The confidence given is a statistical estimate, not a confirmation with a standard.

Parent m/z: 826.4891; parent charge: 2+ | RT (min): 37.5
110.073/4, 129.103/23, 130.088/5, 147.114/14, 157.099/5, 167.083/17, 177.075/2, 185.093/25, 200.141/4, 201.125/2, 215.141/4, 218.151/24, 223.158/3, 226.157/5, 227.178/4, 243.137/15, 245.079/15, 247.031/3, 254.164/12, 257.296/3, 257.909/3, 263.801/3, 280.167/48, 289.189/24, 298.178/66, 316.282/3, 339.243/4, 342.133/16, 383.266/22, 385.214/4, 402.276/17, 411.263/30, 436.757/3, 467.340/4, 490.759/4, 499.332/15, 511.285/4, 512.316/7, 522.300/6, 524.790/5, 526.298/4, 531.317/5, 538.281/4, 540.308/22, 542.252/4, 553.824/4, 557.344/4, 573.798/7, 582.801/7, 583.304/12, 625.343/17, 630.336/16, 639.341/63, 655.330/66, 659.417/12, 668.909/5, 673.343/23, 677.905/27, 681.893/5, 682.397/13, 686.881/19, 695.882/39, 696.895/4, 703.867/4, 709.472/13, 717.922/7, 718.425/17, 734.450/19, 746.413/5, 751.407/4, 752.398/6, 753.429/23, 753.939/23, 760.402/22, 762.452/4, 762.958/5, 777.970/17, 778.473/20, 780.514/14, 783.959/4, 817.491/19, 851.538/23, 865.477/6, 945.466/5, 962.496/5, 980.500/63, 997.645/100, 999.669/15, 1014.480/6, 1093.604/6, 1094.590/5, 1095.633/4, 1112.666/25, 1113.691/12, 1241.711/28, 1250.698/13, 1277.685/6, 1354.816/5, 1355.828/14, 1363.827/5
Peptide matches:
1. PSLLEDPKIKEIAAK | very strong
Elemental formula: C75H130N18O23; Error: +4.9 ppm; Matched intensity: 60%; Observed mass: 1650.964 Da
Peak identities: y1 at 147.114; y2 at 218.151; y3 at 289.189; y4 at 402.276; y5 at 531.317; y6 at 659.417; y9 at 997.645; y9 2+ at 499.332; y10 at 1112.666; y11 at 1241.711; y12 at 1354.816; y12 2+ at 677.905; y13 2+ at 734.450; y14 2+ at 777.970; b2 at 185.093; b3 at 298.178; b4 at 411.263; b5 at 540.308; b6 at 655.330; b7 at 752.398; b11 at 1250.698; b12 2+ at 682.397; b13 2+ at 717.922; b14 2+ at 753.429; y1-H2O at 129.103; y1-NH3 at 130.088; y2-H2O at 200.141; y2-NH3 at 201.125; y10-NH3 at 1095.633; y12-H2O 2+ at 668.909; b2-H2O at 167.083; b3-H2O at 280.167; b5-H2O at 522.300; a2 at 157.099; a4 at 383.266; prec-H2O 2+ at 817.491; internal-LE-CO at 215.141; internal-PK at 226.157; internal-LL at 227.178; internal-LE at 243.137; internal-ED at 245.079; internal-PKI at 339.243; internal-EDP at 342.133; internal-PKIK at 467.340; y14 2+ 13C at 778.473

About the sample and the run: Source species: Homo sapiens. MS2 fragmentation method: HCD.